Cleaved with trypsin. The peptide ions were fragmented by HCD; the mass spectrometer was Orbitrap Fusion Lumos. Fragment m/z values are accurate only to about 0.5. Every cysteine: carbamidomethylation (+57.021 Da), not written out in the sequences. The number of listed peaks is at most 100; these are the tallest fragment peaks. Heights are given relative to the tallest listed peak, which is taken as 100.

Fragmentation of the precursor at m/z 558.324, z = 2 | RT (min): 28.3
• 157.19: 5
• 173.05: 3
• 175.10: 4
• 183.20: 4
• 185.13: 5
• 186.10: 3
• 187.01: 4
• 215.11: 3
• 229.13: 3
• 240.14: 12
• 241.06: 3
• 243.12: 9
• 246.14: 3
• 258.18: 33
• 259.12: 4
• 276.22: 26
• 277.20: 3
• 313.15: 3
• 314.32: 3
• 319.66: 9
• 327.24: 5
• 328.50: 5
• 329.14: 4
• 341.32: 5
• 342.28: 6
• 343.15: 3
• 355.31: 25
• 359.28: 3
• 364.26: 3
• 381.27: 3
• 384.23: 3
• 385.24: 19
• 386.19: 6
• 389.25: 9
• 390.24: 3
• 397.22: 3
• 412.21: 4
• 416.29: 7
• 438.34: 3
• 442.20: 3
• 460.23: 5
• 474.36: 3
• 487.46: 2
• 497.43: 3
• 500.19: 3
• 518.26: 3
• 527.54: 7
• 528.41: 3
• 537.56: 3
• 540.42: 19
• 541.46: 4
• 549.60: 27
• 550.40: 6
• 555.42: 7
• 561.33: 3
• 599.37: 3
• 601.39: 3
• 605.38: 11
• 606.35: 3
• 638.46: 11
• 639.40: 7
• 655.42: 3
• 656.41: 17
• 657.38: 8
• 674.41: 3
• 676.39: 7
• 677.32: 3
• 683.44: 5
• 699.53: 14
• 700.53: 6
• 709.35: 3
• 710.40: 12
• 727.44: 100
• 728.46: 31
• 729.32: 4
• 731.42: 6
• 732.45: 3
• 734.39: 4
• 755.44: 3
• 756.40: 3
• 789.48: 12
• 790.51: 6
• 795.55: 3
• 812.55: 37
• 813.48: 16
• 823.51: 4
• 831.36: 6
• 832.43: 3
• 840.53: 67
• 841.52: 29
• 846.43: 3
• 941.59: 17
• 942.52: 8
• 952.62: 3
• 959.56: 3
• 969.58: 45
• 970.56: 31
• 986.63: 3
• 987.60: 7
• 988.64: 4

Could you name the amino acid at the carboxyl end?
Lysine, i.e. K.

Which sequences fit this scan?
RIDGITAIEK [99%]

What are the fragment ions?
276.22 is y2+ | 389.25 is y3+ | 460.23 is y4+ | 561.33 is y5+ | 674.41 is y6+ | 731.42 is y7+ | 846.43 is y8+ | 959.56 is y9+ | 385.24 is b3+ | 555.42 is b5+ | 656.41 is b6+ | 727.44 is b7+ | 840.53 is b8+ | 969.58 is b9+ | 258.18 is y2-H2O+ | 638.46 is b6-H2O+ | 710.40 is b7-NH3+ | 823.51 is b8-NH3+ | 952.62 is b9-NH3+ | 812.55 is a8+ | 941.59 is y9-H2O+ or a9+ | 549.60 is precursor-H2O++ | 386.19 is b3+ 13C | 390.24 is y3+ 13C | 728.46 is b7+ 13C | 732.45 is y7+ 13C | 841.52 is b8+ 13C | 970.56 is b9+ 13C

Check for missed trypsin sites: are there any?
Count: 1. Location: after R1.

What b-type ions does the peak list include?
b3, b5, b6, b7, b8 and b9.

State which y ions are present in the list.
y2, y3, y4, y5, y6, y7, y8 and y9.